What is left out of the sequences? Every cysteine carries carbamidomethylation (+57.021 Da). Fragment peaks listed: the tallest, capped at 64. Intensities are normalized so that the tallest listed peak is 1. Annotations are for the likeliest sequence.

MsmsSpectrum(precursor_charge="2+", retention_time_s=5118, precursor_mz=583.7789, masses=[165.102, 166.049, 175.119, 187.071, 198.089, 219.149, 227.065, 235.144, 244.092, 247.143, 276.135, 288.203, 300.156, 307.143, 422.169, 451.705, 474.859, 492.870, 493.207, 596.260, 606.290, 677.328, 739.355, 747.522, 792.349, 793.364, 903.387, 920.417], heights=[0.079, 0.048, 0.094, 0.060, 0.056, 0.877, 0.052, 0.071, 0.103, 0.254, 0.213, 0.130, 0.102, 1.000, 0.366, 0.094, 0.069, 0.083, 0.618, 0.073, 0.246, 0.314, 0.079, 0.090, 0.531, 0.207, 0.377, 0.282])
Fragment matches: y(2) (307.143); a(2) (219.149); y(4) (493.207); y(7) (792.349); y(8)-NH3 (903.387); y(3) (422.169); y(6) (677.328); y(8) (920.417); b(2) (247.143); y(5) (606.290); internal FQ (276.135); internal QD (244.092); internal DAL (300.156); y(8)-H2O++ (451.705); internal DA (187.071)
Possible identities: {"VFQDALADCK": "almost certain"}
Mods: only the fixed ones | Formula: C50H79N13O17S | Theoretical neutral mass: 1165.5438 Da | Precursor mass error: -0.4 ppm | Bond coverage: 7 of 9 | Order taken from the database: V1-F2, C9-K10

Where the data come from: The digest was prepared with trypsin. Instrument of acquisition: Q Exactive HF.